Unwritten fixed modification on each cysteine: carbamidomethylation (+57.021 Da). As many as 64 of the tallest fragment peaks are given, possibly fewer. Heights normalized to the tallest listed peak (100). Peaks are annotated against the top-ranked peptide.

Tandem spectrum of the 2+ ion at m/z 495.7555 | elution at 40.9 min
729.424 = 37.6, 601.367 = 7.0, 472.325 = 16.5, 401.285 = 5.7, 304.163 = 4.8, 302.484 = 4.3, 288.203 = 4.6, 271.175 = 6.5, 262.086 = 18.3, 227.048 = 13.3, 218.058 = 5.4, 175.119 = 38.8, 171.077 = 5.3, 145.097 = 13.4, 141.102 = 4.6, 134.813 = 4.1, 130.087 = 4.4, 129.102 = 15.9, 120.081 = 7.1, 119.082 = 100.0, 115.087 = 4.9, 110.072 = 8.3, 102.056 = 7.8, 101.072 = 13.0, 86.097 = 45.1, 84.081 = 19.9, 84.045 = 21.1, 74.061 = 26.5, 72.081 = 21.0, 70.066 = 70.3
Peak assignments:
m/z 175.119: y1+ +R
m/z 288.203: y2+ +L
m/z 401.285: y3+ +L
m/z 472.325: y4+ +A
m/z 601.367: y5+ +E
m/z 729.424: y7+ +GA
m/z 262.086: b2+ +TC
m/z 271.175: y2-NH3+
m/z 74.061: a1+
m/z 84.045: imm E-H2O
m/z 86.097: imm L/I
m/z 102.056: imm E
ID: TCGAEALLR - 99%
Modified residues: only the fixed ones | Theoretical neutral mass: 989.4964 Da | Mass error: +0.0 ppm | Bonds covered: 6 of 8 | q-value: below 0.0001 | Source protein: RNA polymerase-binding protein RbpA (rbpA, A0A147F1P7) | Measured neutral mass: 989.496 Da | Order taken from the database: T1-C2, G3-A4

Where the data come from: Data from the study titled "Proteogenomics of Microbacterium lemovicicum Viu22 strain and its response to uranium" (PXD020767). Derived from Microbacterium sp. LEw-1055. Conditions of this sample: strain: Viu22. The digesting enzyme was trypsin. MS/MS acquired on Q Exactive HF.